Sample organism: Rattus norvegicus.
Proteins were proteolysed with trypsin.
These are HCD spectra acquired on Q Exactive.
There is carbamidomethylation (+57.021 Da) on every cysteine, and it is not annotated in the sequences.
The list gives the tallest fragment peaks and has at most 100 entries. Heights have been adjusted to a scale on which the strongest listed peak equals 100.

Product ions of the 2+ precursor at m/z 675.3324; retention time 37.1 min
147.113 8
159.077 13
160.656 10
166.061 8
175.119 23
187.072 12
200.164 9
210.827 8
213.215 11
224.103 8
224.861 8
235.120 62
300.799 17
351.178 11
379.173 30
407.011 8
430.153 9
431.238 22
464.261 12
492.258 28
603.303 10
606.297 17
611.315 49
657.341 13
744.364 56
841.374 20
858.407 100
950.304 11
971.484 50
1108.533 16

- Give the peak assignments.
    159.08 internal DA-CO
  175.12 y(1)+
  187.07 internal DA
  224.10 b(3)-H2O+
  235.12 internal PH
  351.18 a(4)+
  379.17 b(4)+
  431.24 y(4)+
  464.26 a(5)+
  492.26 b(5)+
  603.30 y(11)++
  606.30 b(6)+
  744.36 y(7)+
  841.37 y(8)-NH3+
  858.41 y(8)+
  971.48 y(9)+

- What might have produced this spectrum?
  GSPHINPTDANAR
Est. probability: 99%

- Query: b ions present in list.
  b4, b5 and b6.

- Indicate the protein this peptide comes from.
  Polymeric immunoglobulin receptor (Pigr, P15083), residues 570 to 582.

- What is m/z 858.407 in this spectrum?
  Peak m/z 858.407 -> y(8)+: the last 8 residues (NPTDANAR), charge 1+.